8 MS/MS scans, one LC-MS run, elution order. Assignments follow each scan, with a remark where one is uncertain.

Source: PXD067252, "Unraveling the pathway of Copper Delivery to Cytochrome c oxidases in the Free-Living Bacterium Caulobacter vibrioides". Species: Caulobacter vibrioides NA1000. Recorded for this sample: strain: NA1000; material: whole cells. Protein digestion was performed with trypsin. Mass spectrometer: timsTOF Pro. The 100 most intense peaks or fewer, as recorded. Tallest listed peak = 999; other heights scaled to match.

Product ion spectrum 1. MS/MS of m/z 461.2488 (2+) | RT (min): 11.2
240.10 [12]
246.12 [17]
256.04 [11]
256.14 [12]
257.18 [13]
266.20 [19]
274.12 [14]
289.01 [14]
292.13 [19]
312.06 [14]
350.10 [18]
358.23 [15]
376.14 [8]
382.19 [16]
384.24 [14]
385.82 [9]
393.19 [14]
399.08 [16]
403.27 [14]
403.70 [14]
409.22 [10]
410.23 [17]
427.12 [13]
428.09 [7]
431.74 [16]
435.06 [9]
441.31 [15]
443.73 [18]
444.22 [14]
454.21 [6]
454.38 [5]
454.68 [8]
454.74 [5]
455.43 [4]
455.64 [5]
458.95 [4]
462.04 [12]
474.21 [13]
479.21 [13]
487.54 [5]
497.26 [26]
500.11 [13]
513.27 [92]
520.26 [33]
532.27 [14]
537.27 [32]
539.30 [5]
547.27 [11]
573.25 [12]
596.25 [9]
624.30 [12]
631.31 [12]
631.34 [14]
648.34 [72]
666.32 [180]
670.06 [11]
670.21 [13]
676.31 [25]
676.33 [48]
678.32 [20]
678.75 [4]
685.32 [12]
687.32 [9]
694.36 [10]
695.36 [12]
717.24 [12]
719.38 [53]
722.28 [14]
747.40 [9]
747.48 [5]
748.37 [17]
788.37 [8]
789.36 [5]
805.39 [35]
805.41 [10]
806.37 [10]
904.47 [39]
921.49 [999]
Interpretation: VREQYAR, fairly confident
Modified residues: none; Monoisotopic mass: 920.4828 Da; Explained intensity: 60%; Cleavages seen: 4 of 6; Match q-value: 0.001; Protein: Methionine synthase (CCNA_02221, A0A0H3CA50); Protein's organism: Caulobacter vibrioides
Peak labels:
921.49: prec
666.32: y5
513.27: b4
676.33: b5
805.39: y6-NH3
520.26: y4-NH3
537.27: y4
409.22: y3

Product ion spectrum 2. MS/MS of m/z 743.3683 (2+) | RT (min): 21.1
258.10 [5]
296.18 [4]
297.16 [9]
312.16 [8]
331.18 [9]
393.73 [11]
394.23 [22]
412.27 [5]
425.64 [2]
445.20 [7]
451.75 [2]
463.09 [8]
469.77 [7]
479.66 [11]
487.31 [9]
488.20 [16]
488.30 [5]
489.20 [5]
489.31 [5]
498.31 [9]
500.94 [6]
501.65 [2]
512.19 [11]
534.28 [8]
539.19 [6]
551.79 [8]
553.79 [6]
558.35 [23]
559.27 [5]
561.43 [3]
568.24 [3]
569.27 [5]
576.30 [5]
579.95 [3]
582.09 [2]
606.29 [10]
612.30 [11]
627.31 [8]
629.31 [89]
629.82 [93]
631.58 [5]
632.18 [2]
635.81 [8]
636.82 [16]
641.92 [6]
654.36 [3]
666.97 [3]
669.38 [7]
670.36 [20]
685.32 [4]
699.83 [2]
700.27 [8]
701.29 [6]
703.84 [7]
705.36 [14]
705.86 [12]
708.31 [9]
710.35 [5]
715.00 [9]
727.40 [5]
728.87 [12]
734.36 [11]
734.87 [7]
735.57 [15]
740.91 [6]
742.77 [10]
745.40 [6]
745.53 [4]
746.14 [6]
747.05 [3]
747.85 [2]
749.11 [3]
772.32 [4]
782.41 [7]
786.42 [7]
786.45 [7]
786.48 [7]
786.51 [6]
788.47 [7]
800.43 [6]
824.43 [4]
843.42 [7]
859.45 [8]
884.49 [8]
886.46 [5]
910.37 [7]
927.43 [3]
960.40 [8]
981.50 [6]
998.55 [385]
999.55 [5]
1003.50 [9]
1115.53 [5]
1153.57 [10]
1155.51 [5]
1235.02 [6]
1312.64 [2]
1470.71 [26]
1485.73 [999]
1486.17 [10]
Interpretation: LDSGDPDVEAGVRR, fairly confident
Modified residues: none; Monoisotopic mass: 1484.7219 Da; Explained intensity: 76%; Cleavages seen: 6 of 13; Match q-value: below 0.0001; Protein: Membrane alanine aminopeptidase (CCNA_01202, A0A0H3C5Y0); Protein's organism: Caulobacter vibrioides
Peak labels:
1485.73: prec
998.55: y9
629.82: y12++ iso1
629.31: y12++
558.35: y5
670.36: y6-NH3
488.20: b5
393.73: y7++
734.36: prec-H2O++
1153.57: y11-NH3
487.31: y4
312.16: internal PDV
786.45: y7
910.37: b9-H2O
734.87: prec-H2O++ iso1
669.38: y6-H2O
981.50: y9-NH3
489.20: b5 iso1
999.55: y9 iso1
1155.51: b12

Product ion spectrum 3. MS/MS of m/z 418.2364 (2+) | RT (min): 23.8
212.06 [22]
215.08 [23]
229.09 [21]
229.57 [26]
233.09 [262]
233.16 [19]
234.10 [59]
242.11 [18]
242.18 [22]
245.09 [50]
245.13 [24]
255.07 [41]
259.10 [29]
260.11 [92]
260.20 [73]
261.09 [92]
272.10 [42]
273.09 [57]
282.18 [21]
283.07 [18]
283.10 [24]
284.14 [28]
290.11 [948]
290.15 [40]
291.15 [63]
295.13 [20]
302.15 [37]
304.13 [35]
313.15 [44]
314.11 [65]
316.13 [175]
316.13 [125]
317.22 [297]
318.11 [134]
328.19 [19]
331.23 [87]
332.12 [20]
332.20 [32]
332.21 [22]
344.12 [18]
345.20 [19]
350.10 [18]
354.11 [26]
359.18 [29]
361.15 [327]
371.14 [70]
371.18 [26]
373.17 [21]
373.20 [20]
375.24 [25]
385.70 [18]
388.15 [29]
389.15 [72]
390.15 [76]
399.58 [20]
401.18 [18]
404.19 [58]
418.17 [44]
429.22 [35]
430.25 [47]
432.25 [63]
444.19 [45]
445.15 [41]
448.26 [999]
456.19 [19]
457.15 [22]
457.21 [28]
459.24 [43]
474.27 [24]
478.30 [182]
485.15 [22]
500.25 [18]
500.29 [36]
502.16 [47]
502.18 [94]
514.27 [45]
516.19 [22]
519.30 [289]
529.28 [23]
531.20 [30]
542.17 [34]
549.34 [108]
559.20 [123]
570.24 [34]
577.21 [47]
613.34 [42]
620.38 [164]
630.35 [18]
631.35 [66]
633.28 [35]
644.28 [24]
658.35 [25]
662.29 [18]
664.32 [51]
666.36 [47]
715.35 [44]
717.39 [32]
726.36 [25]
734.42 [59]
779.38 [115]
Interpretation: TNAAFLAK, fairly confident
Modified residues: none; Monoisotopic mass: 834.4600 Da; Explained intensity: 8%; Cleavages seen: 5 of 7; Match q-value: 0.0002; Protein: Methylcrotonyl-CoA carboxylase biotin-containing subunit (CCNA_02250, A0A0H3C9X8); Protein's organism: Caulobacter vibrioides
Peak labels:
478.30: y4
620.38: y6
549.34: y5
331.23: y3
734.42: y7
717.39: y7-NH3

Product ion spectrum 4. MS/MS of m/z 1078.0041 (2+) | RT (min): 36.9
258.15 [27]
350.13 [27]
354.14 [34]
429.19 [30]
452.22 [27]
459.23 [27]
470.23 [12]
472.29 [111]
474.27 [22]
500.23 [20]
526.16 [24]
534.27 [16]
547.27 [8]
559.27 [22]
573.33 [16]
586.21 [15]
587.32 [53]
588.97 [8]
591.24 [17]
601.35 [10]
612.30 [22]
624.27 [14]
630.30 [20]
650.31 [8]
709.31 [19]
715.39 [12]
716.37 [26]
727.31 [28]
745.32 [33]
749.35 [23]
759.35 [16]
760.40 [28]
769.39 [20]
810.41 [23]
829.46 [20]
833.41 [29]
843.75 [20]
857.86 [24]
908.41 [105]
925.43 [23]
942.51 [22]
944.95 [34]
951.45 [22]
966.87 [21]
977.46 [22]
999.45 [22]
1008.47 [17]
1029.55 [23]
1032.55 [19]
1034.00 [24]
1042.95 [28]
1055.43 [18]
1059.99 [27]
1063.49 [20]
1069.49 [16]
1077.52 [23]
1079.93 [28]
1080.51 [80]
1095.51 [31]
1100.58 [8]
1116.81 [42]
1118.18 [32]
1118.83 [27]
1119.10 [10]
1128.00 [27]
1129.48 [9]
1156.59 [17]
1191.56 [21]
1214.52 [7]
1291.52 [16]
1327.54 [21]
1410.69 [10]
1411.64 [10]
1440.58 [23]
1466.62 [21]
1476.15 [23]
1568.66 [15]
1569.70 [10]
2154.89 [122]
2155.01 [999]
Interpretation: TTGADLADYM(+15.99)ASNLQDPLSR, confident
Modified residues: oxidation on M10; Monoisotopic mass: 2153.9899 Da; Explained intensity: 50%; Cleavages seen: 11 of 19; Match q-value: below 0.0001; Protein: Efflux pump membrane transporter (acrB2, A0A0H3C4R5); Protein's organism: Caulobacter vibrioides
Peak labels:
2155.01: prec
472.29: y4
908.41: b9
587.32: y5
727.31: b8-H2O
1029.55: y9
942.51: y8
559.27: b6
612.30: b7-H2O
1327.54: b13
630.30: b7
1055.43: b10
1069.49: prec-NH3++
1568.66: b15
715.39: y6
1410.69: y12
1100.58: y10

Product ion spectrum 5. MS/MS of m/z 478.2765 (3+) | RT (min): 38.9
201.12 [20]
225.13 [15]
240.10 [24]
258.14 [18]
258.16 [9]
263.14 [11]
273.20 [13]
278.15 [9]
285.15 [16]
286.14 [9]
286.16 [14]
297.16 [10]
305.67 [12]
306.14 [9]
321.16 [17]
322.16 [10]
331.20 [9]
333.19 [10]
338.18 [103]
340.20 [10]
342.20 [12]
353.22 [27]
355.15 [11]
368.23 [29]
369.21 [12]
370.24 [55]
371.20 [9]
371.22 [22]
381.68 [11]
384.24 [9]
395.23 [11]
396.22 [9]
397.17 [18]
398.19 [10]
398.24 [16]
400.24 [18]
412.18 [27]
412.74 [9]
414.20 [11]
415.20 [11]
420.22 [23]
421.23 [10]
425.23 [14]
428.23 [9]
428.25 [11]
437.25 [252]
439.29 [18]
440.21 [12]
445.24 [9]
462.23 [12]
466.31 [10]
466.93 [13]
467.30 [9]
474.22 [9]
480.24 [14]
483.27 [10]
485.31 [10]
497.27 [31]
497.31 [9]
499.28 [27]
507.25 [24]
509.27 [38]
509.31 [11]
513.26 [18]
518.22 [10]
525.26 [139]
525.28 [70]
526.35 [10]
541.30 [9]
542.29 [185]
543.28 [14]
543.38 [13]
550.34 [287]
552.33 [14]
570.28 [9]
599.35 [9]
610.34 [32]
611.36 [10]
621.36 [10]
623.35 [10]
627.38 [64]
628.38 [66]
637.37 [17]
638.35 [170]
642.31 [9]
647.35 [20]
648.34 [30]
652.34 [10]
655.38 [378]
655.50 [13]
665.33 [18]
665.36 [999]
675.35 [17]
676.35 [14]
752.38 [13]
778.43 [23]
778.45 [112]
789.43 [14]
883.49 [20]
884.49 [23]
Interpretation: KEIGNLIDIVYR, confident
Modified residues: none; Monoisotopic mass: 1431.8086 Da; Explained intensity: 71%; Cleavages seen: 9 of 11; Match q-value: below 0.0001; Protein: DNA-directed RNA polymerase subunit beta' (rpoC, Q9AAU1); Protein's organism: Caulobacter vibrioides
Peak labels:
665.36: y5
655.38: b6
550.34: y4
437.25: y3
542.29: b5
638.35: b6-NH3
525.26: b5-NH3
778.45: y6
338.18: y2
627.38: a6
648.34: y5-NH3
353.22: b3-H2O
420.22: y3-NH3
371.22: b3
883.49: b8
647.35: y5-H2O
258.14: b2
321.16: y2-NH3
637.37: b6-H2O
342.20: internal LID
414.20: internal EIGN
263.14: b5-NH3++
428.25: b4
333.19: y5++
421.23: y3-NH3 iso1

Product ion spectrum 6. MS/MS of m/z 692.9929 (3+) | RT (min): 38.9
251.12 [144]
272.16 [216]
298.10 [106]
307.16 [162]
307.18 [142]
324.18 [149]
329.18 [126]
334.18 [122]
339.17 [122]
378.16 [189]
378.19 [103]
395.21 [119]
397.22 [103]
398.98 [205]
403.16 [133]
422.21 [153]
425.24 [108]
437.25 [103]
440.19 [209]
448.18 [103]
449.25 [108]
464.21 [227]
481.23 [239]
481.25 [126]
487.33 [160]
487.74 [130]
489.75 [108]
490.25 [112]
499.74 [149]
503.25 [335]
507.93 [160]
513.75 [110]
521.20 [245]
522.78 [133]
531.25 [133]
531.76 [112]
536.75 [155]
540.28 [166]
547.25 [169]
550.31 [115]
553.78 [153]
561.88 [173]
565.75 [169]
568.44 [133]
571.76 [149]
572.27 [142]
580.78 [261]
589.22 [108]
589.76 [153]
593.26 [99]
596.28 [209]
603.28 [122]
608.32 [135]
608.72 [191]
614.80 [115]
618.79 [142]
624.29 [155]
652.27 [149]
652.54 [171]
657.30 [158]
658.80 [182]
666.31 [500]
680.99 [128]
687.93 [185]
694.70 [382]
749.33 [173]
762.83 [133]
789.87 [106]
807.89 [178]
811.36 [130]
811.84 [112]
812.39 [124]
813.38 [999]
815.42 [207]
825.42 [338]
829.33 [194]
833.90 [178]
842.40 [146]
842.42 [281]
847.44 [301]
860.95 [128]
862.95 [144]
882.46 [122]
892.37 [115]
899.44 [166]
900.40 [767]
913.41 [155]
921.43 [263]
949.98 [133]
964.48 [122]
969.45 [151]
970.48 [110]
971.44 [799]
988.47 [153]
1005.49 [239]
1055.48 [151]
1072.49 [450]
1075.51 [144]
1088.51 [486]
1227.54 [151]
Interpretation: VSHLGFSNYTASFADFDAK, fairly confident
Modified residues: none; Monoisotopic mass: 2075.9589 Da; Explained intensity: 33%; Cleavages seen: 7 of 18; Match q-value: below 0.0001; Protein: YceI-like domain protein (CCNA_02692, A0A0H3CB88); Protein's organism: Caulobacter vibrioides
Peak labels:
813.38: y7
971.44: y9
900.40: y8
666.31: y6
1088.51: b10-H2O
1072.49: y10
503.25: b9++
842.42: b8
921.43: b17-H2O++
580.78: b11-NH3++
1005.49: b9
536.75: y10++
624.29: b12-NH3++
988.47: b9-NH3
1055.48: y10-NH3
811.84: y15-H2O++
437.25: b4

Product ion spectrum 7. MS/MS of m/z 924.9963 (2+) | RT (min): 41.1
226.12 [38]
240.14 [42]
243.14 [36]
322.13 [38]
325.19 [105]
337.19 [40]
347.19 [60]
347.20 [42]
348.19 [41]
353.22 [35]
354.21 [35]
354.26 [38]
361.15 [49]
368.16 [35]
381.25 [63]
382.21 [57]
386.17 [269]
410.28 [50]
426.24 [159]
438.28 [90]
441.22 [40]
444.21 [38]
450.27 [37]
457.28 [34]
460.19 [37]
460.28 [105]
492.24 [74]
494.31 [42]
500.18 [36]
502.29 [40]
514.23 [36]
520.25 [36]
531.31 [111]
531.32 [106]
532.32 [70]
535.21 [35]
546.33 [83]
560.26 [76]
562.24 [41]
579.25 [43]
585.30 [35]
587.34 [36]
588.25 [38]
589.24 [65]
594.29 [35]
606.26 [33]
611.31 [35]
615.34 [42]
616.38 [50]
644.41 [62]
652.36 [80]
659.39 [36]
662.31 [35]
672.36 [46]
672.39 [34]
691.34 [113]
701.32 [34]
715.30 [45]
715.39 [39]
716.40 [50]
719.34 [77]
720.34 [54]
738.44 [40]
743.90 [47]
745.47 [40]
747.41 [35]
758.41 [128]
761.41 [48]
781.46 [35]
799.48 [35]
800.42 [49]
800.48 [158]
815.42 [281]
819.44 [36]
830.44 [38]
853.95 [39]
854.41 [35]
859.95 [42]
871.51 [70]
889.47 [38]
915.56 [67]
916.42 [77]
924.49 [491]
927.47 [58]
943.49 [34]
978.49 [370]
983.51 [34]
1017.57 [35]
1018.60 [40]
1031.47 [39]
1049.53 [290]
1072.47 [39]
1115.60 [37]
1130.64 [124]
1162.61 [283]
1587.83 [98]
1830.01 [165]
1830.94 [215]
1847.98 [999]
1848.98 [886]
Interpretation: AAGADGYLNTATVIAIAEK, fairly confident
Modified residues: none; Monoisotopic mass: 1847.9629 Da; Explained intensity: 24%; Cleavages seen: 10 of 18; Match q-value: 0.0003; Protein: Methyltransferase (CCNA_02340, A0A0H3CA74); Protein's organism: Caulobacter vibrioides
Peak labels:
1848.98: prec
386.17: b5
1130.64: y11
691.34: a8
531.31: y5
460.28: y4
719.34: b8
916.42: b10-H2O
915.56: y9
644.41: y6
347.19: y3
720.34: b8 iso1
853.95: y17++
588.25: b7-H2O
889.47: y18++
368.16: b5-H2O
701.32: b8-H2O
606.26: b7
Probably co-isolated: LFTGPVAIAYGPDAVSAAK (2+), giving y8 758.41, y9 815.42, y10 978.49, y11 1049.53, y12 1162.61

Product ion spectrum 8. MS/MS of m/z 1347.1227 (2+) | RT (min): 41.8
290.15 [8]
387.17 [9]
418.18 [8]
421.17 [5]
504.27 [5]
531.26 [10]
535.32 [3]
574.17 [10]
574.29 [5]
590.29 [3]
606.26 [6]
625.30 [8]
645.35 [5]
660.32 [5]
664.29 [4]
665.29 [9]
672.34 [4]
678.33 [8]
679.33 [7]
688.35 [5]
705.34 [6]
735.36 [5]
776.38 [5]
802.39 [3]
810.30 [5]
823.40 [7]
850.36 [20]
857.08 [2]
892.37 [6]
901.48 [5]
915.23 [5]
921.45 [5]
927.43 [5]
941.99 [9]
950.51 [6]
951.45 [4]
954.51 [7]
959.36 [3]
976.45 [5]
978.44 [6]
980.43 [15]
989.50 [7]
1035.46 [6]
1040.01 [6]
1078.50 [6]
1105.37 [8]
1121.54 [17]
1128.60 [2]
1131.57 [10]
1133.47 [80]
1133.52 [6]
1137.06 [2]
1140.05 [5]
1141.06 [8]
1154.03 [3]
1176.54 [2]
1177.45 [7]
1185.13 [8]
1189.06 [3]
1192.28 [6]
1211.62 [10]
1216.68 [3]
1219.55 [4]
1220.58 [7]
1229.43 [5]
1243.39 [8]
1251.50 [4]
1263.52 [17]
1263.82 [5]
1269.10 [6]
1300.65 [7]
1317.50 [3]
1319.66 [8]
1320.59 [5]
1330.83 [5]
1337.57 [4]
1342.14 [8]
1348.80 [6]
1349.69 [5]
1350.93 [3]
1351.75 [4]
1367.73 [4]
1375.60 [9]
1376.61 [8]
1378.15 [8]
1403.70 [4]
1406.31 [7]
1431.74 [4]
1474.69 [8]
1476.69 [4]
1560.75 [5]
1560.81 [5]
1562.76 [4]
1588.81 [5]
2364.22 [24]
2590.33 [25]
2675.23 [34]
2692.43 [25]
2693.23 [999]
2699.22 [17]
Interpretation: GTC(+57.02)VLFGDGAGAIVLEPGEGEGTTDDR, tentative
Peak labels:
2693.23: prec
1133.47: y11
850.36: y8
531.26: b5
1375.60: y13
678.33: b6
290.15: y2
1376.61: y13 iso1
418.18: b4
1474.69: y14
679.33: b6 iso1
1300.65: b14-H2O
978.44: b10
1035.46: b11
1560.75: b16
660.32: b6-H2O
735.36: b7
1431.74: b15
664.29: y6